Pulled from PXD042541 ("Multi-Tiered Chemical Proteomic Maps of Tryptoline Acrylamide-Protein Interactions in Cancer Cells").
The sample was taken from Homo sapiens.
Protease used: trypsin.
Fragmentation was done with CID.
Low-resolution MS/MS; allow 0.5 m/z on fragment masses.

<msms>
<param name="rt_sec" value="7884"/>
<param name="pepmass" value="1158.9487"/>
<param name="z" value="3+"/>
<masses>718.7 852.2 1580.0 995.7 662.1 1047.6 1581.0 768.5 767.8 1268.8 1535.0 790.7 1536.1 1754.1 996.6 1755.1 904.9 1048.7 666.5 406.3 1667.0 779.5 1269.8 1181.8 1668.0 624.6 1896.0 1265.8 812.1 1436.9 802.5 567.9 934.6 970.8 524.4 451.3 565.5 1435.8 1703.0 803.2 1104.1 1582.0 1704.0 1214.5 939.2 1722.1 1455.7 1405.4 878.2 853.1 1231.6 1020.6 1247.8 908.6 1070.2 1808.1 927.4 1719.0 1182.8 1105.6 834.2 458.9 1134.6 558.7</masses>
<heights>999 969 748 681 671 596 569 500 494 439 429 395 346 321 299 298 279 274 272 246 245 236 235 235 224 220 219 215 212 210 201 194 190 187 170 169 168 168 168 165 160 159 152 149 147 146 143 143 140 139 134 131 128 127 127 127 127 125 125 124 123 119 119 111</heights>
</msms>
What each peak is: -
First choice: none found